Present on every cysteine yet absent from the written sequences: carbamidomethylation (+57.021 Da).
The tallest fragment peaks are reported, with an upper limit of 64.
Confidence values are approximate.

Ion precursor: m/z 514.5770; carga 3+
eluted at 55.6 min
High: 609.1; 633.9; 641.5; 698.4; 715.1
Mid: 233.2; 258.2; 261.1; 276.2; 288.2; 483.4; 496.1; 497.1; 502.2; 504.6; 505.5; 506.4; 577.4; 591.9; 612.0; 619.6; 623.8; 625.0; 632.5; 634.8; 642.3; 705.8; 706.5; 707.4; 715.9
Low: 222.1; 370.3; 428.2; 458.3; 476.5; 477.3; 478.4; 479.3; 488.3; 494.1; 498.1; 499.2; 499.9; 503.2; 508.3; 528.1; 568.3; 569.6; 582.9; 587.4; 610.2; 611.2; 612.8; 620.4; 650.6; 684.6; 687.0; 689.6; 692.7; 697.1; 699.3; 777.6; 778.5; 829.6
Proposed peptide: IFVGGLNPEATEEK + a calcium ion in place of two protons (+37.947 Da) (site open) (highly likely)
Precursor neutral mass: 1540.709 Da
Interpreted peaks: 276.2 y2 | 577.4 y5 | 591.9 y11++ | 641.5 y12++ | 715.1 y13++ | 261.1 b2 | 587.4 b6 | 483.4 b9++ | 633.9 b12++ | 698.4 b13++ | 258.2 y2-H2O | 632.5 y12-H2O++ | 233.2 a2

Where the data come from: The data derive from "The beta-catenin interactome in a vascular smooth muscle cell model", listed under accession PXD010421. Sample species: Rattus norvegicus. Sample conditions: strain: A10 (ATCC CRL-1476); material: aortic vascular smooth muscle cells; medium: high glucose DMEM with 10% fetal bovine serum; treatment: anti-beta-catenin antibody pull-down; extract: immunoprecipitate eluate. The sample was digested using trypsin. Fragment spectra were generated by CID and measured on LTQ Orbitrap Elite. Fragment tolerance: 0.5 m/z.